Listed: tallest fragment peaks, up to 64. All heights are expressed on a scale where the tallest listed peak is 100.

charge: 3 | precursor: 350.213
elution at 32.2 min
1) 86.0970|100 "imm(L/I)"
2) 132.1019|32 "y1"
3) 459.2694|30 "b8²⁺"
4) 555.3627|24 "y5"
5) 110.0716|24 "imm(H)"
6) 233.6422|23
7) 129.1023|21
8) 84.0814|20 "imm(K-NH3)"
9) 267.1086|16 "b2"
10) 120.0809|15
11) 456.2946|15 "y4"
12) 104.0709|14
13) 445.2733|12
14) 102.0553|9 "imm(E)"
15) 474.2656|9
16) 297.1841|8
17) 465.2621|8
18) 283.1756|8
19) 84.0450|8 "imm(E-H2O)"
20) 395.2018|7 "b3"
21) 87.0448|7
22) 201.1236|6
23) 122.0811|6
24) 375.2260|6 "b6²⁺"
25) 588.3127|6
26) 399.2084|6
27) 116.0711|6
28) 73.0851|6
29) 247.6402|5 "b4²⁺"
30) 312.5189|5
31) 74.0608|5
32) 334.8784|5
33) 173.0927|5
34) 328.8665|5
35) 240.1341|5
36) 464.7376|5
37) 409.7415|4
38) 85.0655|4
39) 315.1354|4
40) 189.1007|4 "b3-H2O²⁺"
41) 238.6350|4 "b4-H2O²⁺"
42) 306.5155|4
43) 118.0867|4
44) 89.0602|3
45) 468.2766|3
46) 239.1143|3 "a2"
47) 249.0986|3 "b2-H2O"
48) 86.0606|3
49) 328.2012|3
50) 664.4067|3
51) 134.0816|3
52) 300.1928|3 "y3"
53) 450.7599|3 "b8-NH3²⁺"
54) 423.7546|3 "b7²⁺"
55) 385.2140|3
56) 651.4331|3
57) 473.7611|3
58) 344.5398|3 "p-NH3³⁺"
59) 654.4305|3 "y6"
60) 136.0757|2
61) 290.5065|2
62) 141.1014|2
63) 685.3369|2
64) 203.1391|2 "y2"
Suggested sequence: HEKVVRPAL (prob. 0.99)
PTMs: none
Theoretical neutral mass: 1047.6189 Da
Cleavages seen: 7 of 8
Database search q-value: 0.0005
Source protein: Tubulin monoglutamylase TTLL4 (TTLL4, Q14679)
Position in protein: 567-575

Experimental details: The biological source of the sample is Homo sapiens. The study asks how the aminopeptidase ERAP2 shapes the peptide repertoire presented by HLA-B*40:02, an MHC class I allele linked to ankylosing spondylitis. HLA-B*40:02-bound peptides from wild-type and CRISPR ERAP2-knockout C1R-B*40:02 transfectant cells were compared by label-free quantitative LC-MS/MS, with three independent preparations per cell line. Conditions of this sample: strain: HMy2.C1R transfected with HLA-B*40:02; material: B lymphoblastoid cells; extract: HLA class I-bound peptides (W6/32 immunoaffinity, acid elution). These peptides were analyzed without prior protease digestion. Instrument and fragmentation method: Q Exactive, HCD.